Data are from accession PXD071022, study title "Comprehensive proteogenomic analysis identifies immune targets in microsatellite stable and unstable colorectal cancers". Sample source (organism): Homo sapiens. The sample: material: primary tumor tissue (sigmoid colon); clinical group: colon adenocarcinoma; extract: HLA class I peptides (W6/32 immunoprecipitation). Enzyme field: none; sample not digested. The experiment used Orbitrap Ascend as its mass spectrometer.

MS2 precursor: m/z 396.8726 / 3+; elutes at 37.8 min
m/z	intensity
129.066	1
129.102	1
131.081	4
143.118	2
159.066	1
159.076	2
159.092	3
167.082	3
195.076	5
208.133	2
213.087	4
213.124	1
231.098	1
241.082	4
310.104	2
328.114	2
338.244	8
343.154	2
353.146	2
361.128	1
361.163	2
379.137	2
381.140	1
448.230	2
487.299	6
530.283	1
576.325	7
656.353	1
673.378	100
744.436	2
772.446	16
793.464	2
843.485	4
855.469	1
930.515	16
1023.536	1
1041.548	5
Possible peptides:
1. EESAVPKRSW, 99%
Chemical formula: C52H81N15O17; Precursor mass error: +2.1 ppm; Cleavages seen: 7 of 9; From protein: Migration and invasion-inhibitory protein (MIIP, Q5JXC2); Protein positions: 161-170; Neutral mass: 1187.596 Da; Order taken from the database: R8-W10
Marked peaks:
129.066	1	?
129.102	1	?
131.081	4	SA-28 internal
143.118	2	?
159.066	1	?
159.076	2	SA internal
159.092	3	W immonium
167.082	3	?
195.076	5	?
208.133	2	?
213.087	4	?
213.124	1	?
231.098	1	a2
241.082	4	b2-18
310.104	2	?
328.114	2	b3-18
338.244	8	?
343.154	2	?
353.146	2	?
361.128	1	?
361.163	2	?
379.137	2	?
381.140	1	?
448.230	2	y3
487.299	6	?
530.283	1	y9(2+)
576.325	7	y4
656.353	1	y5-17
673.378	100	y5
744.436	2	?
772.446	16	y6
793.464	2	?
843.485	4	y7
855.469	1	?
930.515	16	y8
1023.536	1	?
1041.548	5	y9-18